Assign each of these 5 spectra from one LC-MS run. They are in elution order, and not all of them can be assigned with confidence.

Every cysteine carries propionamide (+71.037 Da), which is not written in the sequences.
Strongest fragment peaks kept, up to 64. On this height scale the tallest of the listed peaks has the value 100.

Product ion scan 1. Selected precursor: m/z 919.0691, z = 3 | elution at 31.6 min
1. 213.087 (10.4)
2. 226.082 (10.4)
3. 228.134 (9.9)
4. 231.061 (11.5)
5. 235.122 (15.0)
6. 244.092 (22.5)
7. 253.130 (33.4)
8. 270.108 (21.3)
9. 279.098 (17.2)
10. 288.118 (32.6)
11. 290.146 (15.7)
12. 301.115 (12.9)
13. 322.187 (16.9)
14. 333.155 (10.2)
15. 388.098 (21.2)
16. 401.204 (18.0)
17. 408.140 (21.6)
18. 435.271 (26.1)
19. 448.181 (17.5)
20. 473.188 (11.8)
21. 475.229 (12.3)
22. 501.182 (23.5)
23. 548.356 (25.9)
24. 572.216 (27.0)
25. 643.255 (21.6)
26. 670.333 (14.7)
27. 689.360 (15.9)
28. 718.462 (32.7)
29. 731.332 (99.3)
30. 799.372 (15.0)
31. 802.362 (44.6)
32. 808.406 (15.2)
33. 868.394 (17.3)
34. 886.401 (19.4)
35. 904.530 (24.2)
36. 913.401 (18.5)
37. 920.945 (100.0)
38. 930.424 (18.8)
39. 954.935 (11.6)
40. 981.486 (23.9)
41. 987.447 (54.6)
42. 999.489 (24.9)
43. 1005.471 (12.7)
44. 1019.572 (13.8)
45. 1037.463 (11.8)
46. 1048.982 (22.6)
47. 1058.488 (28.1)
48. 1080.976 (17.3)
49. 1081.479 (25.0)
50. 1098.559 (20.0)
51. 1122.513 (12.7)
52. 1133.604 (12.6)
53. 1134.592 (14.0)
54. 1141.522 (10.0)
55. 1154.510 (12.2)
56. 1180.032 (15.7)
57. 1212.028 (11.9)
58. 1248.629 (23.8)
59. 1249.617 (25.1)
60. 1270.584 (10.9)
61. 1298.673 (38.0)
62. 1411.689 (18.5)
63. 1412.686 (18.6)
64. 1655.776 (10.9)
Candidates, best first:
1) FGQDFSTFLEAGVEM[Oxidation]AGQAPSQEDR with a sodium ion in place of a proton (+21.982 Da); the site is not settled (40%)
Neutral mass: 2754.185 Da
Labelled peaks:
1. 213.087 (10.4) = n/a
2. 226.082 (10.4) = n/a
3. 228.134 (9.9) = AGV internal
4. 231.061 (11.5) = n/a
5. 235.122 (15.0) = n/a
6. 244.092 (22.5) = n/a
7. 253.130 (33.4) = n/a
8. 270.108 (21.3) = n/a
9. 279.098 (17.2) = n/a
10. 288.118 (32.6) = n/a
11. 290.146 (15.7) = y2
12. 301.115 (12.9) = GQD internal
13. 322.187 (16.9) = n/a
14. 333.155 (10.2) = b3
15. 388.098 (21.2) = n/a
16. 401.204 (18.0) = n/a
17. 408.140 (21.6) = n/a
18. 435.271 (26.1) = n/a
19. 448.181 (17.5) = b4
20. 473.188 (11.8) = n/a
21. 475.229 (12.3) = n/a
22. 501.182 (23.5) = n/a
23. 548.356 (25.9) = n/a
24. 572.216 (27.0) = n/a
25. 643.255 (21.6) = n/a
26. 670.333 (14.7) = n/a
27. 689.360 (15.9) = n/a
28. 718.462 (32.7) = n/a
29. 731.332 (99.3) = y6
30. 799.372 (15.0) = n/a
31. 802.362 (44.6) = y7
32. 808.406 (15.2) = n/a
33. 868.394 (17.3) = n/a
34. 886.401 (19.4) = n/a
35. 904.530 (24.2) = n/a
36. 913.401 (18.5) = y17++
37. 920.945 (100.0) = n/a
38. 930.424 (18.8) = y8
39. 954.935 (11.6) = n/a
40. 981.486 (23.9) = n/a
41. 987.447 (54.6) = y9
42. 999.489 (24.9) = n/a
43. 1005.471 (12.7) = n/a
44. 1019.572 (13.8) = n/a
45. 1037.463 (11.8) = y19++
46. 1048.982 (22.6) = y20-CH4SO++
47. 1058.488 (28.1) = y10
48. 1080.976 (17.3) = y20++
49. 1081.479 (25.0) = y20++ 13C
50. 1098.559 (20.0) = n/a
51. 1122.513 (12.7) = y21-CH4SO++
52. 1133.604 (12.6) = n/a
53. 1134.592 (14.0) = n/a
54. 1141.522 (10.0) = y11-CH4SO
55. 1154.510 (12.2) = y21++
56. 1180.032 (15.7) = y22-CH4SO++
57. 1212.028 (11.9) = y22++
58. 1248.629 (23.8) = n/a
59. 1249.617 (25.1) = n/a
60. 1270.584 (10.9) = n/a
61. 1298.673 (38.0) = n/a
62. 1411.689 (18.5) = n/a
63. 1412.686 (18.6) = n/a
64. 1655.776 (10.9) = n/a

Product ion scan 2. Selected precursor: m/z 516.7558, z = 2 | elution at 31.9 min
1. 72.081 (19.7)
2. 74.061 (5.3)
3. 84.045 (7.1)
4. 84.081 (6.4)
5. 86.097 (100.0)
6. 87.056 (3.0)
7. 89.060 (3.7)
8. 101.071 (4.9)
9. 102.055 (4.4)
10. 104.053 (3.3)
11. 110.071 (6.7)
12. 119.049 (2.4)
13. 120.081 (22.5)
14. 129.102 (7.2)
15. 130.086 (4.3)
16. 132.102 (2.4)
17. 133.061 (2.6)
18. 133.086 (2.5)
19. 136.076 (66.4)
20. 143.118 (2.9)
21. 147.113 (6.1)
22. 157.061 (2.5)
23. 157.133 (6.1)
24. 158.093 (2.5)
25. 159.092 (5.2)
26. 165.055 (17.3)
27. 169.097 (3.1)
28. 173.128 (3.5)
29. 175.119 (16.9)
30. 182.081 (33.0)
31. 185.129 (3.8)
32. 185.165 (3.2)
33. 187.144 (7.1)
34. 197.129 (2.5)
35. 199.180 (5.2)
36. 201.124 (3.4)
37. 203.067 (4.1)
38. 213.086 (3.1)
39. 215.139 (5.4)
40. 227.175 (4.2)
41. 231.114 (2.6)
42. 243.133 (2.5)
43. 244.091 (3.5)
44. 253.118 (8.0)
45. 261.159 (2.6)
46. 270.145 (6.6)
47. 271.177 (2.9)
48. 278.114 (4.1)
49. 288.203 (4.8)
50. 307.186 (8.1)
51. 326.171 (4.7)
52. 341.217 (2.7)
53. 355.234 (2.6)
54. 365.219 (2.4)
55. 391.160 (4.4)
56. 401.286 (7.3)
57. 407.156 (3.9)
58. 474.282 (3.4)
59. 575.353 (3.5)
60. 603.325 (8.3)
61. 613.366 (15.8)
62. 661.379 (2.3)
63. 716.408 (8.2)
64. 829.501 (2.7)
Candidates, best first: not identified
Neutral mass: 1031.497 Da

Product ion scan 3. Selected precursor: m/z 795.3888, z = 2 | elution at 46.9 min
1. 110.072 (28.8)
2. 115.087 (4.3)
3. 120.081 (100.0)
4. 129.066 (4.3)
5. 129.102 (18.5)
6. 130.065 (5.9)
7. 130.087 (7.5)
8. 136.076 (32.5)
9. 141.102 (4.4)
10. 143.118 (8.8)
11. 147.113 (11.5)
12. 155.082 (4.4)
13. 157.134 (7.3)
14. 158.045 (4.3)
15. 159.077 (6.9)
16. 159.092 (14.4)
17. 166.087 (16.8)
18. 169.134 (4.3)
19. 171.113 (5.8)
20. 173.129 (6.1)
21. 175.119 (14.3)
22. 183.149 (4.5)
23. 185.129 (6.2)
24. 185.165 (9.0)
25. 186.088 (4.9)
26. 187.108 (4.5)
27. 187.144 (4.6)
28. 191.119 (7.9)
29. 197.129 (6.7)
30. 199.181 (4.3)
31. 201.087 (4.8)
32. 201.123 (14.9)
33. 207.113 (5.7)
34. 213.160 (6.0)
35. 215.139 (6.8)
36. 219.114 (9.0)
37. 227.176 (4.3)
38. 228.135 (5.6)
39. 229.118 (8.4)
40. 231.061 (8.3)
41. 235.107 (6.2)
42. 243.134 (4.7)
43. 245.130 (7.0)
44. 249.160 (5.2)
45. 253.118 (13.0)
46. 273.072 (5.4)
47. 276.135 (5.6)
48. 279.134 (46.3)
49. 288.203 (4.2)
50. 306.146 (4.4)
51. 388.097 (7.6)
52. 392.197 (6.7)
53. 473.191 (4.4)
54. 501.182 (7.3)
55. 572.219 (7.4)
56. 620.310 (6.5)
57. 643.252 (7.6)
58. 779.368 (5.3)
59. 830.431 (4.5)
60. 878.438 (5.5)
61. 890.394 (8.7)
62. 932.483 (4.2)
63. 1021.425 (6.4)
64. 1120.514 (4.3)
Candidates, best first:
1) EVEELEQLTQQLM (40%)
Neutral mass: 1588.763 Da
Labelled peaks:
1. 110.072 (28.8) = n/a
2. 115.087 (4.3) = n/a
3. 120.081 (100.0) = n/a
4. 129.066 (4.3) = n/a
5. 129.102 (18.5) = n/a
6. 130.065 (5.9) = n/a
7. 130.087 (7.5) = n/a
8. 136.076 (32.5) = n/a
9. 141.102 (4.4) = n/a
10. 143.118 (8.8) = n/a
11. 147.113 (11.5) = n/a
12. 155.082 (4.4) = n/a
13. 157.134 (7.3) = n/a
14. 158.045 (4.3) = n/a
15. 159.077 (6.9) = n/a
16. 159.092 (14.4) = n/a
17. 166.087 (16.8) = n/a
18. 169.134 (4.3) = n/a
19. 171.113 (5.8) = n/a
20. 173.129 (6.1) = n/a
21. 175.119 (14.3) = n/a
22. 183.149 (4.5) = n/a
23. 185.129 (6.2) = n/a
24. 185.165 (9.0) = n/a
25. 186.088 (4.9) = n/a
26. 187.108 (4.5) = n/a
27. 187.144 (4.6) = n/a
28. 191.119 (7.9) = n/a
29. 197.129 (6.7) = n/a
30. 199.181 (4.3) = n/a
31. 201.087 (4.8) = n/a
32. 201.123 (14.9) = a2
33. 207.113 (5.7) = n/a
34. 213.160 (6.0) = n/a
35. 215.139 (6.8) = n/a
36. 219.114 (9.0) = n/a
37. 227.176 (4.3) = n/a
38. 228.135 (5.6) = n/a
39. 229.118 (8.4) = b2
40. 231.061 (8.3) = n/a
41. 235.107 (6.2) = n/a
42. 243.134 (4.7) = n/a
43. 245.130 (7.0) = y2-H2O
44. 249.160 (5.2) = n/a
45. 253.118 (13.0) = n/a
46. 273.072 (5.4) = n/a
47. 276.135 (5.6) = n/a
48. 279.134 (46.3) = n/a
49. 288.203 (4.2) = n/a
50. 306.146 (4.4) = n/a
51. 388.097 (7.6) = n/a
52. 392.197 (6.7) = n/a
53. 473.191 (4.4) = n/a
54. 501.182 (7.3) = n/a
55. 572.219 (7.4) = n/a
56. 620.310 (6.5) = y5
57. 643.252 (7.6) = n/a
58. 779.368 (5.3) = n/a
59. 830.431 (4.5) = n/a
60. 878.438 (5.5) = n/a
61. 890.394 (8.7) = n/a
62. 932.483 (4.2) = n/a
63. 1021.425 (6.4) = n/a
64. 1120.514 (4.3) = n/a

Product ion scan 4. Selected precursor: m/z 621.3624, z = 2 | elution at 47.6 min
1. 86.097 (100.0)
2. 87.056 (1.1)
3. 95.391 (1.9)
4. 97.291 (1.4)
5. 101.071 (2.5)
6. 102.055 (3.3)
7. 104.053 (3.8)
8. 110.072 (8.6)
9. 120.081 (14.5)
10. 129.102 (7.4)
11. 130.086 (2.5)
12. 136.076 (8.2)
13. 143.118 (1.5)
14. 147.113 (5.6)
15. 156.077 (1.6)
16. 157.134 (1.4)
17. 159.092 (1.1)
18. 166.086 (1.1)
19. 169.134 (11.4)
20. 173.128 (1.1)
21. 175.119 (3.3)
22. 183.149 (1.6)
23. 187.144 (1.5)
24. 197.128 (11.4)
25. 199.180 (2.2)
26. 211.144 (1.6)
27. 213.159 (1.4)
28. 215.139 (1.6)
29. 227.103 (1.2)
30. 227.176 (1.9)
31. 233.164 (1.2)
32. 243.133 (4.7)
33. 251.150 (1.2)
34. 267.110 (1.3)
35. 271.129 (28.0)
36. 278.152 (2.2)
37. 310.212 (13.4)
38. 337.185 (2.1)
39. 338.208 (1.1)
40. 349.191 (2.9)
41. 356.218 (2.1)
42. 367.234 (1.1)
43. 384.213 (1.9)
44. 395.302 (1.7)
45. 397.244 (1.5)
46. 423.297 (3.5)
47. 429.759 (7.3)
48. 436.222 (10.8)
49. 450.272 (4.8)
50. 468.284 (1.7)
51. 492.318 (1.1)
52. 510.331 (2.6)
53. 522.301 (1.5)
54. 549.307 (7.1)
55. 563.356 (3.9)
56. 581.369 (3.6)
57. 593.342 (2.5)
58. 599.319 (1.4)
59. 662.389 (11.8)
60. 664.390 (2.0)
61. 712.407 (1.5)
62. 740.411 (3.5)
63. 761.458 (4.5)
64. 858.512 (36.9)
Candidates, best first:
1) [Formyl]-ELLPVLISAMK (85%)
Modifications: formylation on the N-terminus
Bond coverage: 9 of 10
Neutral mass: 1240.710 Da
Labelled peaks:
1. 86.097 (100.0) = imm L/I
2. 87.056 (1.1) = n/a
3. 95.391 (1.9) = n/a
4. 97.291 (1.4) = n/a
5. 101.071 (2.5) = n/a
6. 102.055 (3.3) = imm E
7. 104.053 (3.8) = imm M
8. 110.072 (8.6) = n/a
9. 120.081 (14.5) = n/a
10. 129.102 (7.4) = y1-H2O
11. 130.086 (2.5) = y1-NH3
12. 136.076 (8.2) = n/a
13. 143.118 (1.5) = n/a
14. 147.113 (5.6) = y1
15. 156.077 (1.6) = n/a
16. 157.134 (1.4) = n/a
17. 159.092 (1.1) = n/a
18. 166.086 (1.1) = n/a
19. 169.134 (11.4) = PV-CO internal
20. 173.128 (1.1) = n/a
21. 175.119 (3.3) = n/a
22. 183.149 (1.6) = LP-CO internal
23. 187.144 (1.5) = n/a
24. 197.128 (11.4) = PV internal
25. 199.180 (2.2) = LL-CO internal
26. 211.144 (1.6) = LP internal
27. 213.159 (1.4) = VL internal
28. 215.139 (1.6) = n/a
29. 227.103 (1.2) = n/a
30. 227.176 (1.9) = LL internal
31. 233.164 (1.2) = n/a
32. 243.133 (4.7) = a2
33. 251.150 (1.2) = n/a
34. 267.110 (1.3) = n/a
35. 271.129 (28.0) = b2
36. 278.152 (2.2) = y2
37. 310.212 (13.4) = LPV internal
38. 337.185 (2.1) = n/a
39. 338.208 (1.1) = n/a
40. 349.191 (2.9) = y3
41. 356.218 (2.1) = a3
42. 367.234 (1.1) = n/a
43. 384.213 (1.9) = b3
44. 395.302 (1.7) = n/a
45. 397.244 (1.5) = n/a
46. 423.297 (3.5) = LLPV internal
47. 429.759 (7.3) = y8++
48. 436.222 (10.8) = y4
49. 450.272 (4.8) = n/a
50. 468.284 (1.7) = n/a
51. 492.318 (1.1) = n/a
52. 510.331 (2.6) = PVLIS internal
53. 522.301 (1.5) = n/a
54. 549.307 (7.1) = y5
55. 563.356 (3.9) = n/a
56. 581.369 (3.6) = PVLISA internal
57. 593.342 (2.5) = n/a
58. 599.319 (1.4) = n/a
59. 662.389 (11.8) = y6
60. 664.390 (2.0) = n/a
61. 712.407 (1.5) = n/a
62. 740.411 (3.5) = n/a
63. 761.458 (4.5) = y7
64. 858.512 (36.9) = y8

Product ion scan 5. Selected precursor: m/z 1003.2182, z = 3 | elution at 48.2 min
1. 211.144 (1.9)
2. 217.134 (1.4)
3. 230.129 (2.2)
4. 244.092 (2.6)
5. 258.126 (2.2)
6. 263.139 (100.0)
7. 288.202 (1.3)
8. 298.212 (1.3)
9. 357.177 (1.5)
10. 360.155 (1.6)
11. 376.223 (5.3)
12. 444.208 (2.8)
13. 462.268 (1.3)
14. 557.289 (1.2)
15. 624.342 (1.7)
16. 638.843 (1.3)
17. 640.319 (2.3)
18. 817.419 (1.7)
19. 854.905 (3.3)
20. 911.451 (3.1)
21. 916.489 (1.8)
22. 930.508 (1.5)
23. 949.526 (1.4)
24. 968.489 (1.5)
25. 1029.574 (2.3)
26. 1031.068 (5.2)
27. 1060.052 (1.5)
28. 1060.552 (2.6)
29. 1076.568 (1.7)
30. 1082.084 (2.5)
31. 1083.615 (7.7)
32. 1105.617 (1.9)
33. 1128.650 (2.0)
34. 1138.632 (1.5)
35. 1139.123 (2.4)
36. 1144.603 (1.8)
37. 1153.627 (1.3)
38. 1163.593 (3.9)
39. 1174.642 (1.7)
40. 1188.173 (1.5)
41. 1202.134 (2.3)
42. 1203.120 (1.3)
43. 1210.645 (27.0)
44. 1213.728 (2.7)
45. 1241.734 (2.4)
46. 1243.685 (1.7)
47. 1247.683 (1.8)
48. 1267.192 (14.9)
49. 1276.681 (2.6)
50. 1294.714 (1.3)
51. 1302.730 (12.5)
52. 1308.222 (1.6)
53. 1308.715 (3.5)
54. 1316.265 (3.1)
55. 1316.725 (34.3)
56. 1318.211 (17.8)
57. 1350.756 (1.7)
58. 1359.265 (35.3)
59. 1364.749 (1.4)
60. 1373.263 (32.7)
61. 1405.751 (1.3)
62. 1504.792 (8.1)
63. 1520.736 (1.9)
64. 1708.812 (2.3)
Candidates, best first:
1) EVLARLHEEAQLLAELSDQAAAVTWLK via the M+3 peak (45%)
2) MFAVDAKALPQNKPRPLTQEEIAQRR (20%)
More than one sequence is compatible with the scan.
Neutral mass: 3006.633 Da (M+3 peak)
Labelled peaks (best match):
1. 211.144 (1.9) = n/a
2. 217.134 (1.4) = n/a
3. 230.129 (2.2) = n/a
4. 244.092 (2.6) = n/a
5. 258.126 (2.2) = n/a
6. 263.139 (100.0) = n/a
7. 288.202 (1.3) = n/a
8. 298.212 (1.3) = n/a
9. 357.177 (1.5) = n/a
10. 360.155 (1.6) = n/a
11. 376.223 (5.3) = n/a
12. 444.208 (2.8) = n/a
13. 462.268 (1.3) = n/a
14. 557.289 (1.2) = n/a
15. 624.342 (1.7) = n/a
16. 638.843 (1.3) = b11++
17. 640.319 (2.3) = n/a
18. 817.419 (1.7) = n/a
19. 854.905 (3.3) = n/a
20. 911.451 (3.1) = n/a
21. 916.489 (1.8) = n/a
22. 930.508 (1.5) = b8-H2O
23. 949.526 (1.4) = n/a
24. 968.489 (1.5) = n/a
25. 1029.574 (2.3) = n/a
26. 1031.068 (5.2) = n/a
27. 1060.052 (1.5) = n/a
28. 1060.552 (2.6) = b9-NH3
29. 1076.568 (1.7) = n/a
30. 1082.084 (2.5) = n/a
31. 1083.615 (7.7) = n/a
32. 1105.617 (1.9) = n/a
33. 1128.650 (2.0) = n/a
34. 1138.632 (1.5) = n/a
35. 1139.123 (2.4) = n/a
36. 1144.603 (1.8) = b21++
37. 1153.627 (1.3) = n/a
38. 1163.593 (3.9) = n/a
39. 1174.642 (1.7) = n/a
40. 1188.173 (1.5) = n/a
41. 1202.134 (2.3) = n/a
42. 1203.120 (1.3) = n/a
43. 1210.645 (27.0) = n/a
44. 1213.728 (2.7) = n/a
45. 1241.734 (2.4) = n/a
46. 1243.685 (1.7) = n/a
47. 1247.683 (1.8) = n/a
48. 1267.192 (14.9) = n/a
49. 1276.681 (2.6) = b11
50. 1294.714 (1.3) = n/a
51. 1302.730 (12.5) = y12
52. 1308.222 (1.6) = n/a
53. 1308.715 (3.5) = n/a
54. 1316.265 (3.1) = n/a
55. 1316.725 (34.3) = n/a
56. 1318.211 (17.8) = n/a
57. 1350.756 (1.7) = n/a
58. 1359.265 (35.3) = n/a
59. 1364.749 (1.4) = n/a
60. 1373.263 (32.7) = n/a
61. 1405.751 (1.3) = n/a
62. 1504.792 (8.1) = n/a
63. 1520.736 (1.9) = n/a
64. 1708.812 (2.3) = n/a

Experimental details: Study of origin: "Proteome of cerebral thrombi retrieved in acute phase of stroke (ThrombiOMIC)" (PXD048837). In terms of species, the sample is from Homo sapiens. Sample details: material: cerebral thrombus; clinical group: acute ischemic stroke with large vessel occlusion; treatment: mechanical thrombectomy; extract: gel portion 130-40 kDa, in-gel tryptic digest. The protease used was trypsin. Acquisition details: instrument Q Exactive, fragmentation HCD.